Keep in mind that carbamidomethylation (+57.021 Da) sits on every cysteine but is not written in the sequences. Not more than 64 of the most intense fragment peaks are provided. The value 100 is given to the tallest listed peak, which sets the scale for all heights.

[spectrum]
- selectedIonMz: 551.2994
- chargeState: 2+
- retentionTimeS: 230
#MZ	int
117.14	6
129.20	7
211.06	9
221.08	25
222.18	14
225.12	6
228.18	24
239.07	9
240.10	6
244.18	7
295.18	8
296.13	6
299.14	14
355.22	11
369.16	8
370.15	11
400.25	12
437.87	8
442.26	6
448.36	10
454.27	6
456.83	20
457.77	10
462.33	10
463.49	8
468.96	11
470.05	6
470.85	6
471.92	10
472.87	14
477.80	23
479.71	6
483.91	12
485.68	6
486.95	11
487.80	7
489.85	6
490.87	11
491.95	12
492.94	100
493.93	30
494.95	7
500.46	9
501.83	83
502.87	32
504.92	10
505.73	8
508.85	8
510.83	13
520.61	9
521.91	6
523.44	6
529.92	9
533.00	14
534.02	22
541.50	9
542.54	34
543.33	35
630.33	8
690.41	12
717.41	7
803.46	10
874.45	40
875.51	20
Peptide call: VQAIDQDKGK
Estimated probability: 90%
Modified residues: none | Formula: C46H80N14O17 | Bonds covered: 4 of 9 | Protein: Protocadherin Fat 2 (FAT2, Q9NYQ8) | Location: 1470-1479 | Measured neutral mass: 1100.584 Da
Fragment matches: {"129.20": "y1-H2O", "211.06": "b2-NH3", "228.18": "b2", "299.14": "b3", "437.87": "y8++", "492.94": "y9-H2O++", "501.83": "y9++", "542.54": "p-H2O++", "690.41": "y6", "803.46": "y7", "874.45": "y8", "875.51": "y8 M+1"}

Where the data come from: The sample was sourced from Homo sapiens. Sample conditions: material: cerebrospinal fluid. Protease used: trypsin. Tandem mass spectra were obtained on Orbitrap Fusion Lumos. Fragment m/z values are accurate only to about 0.5.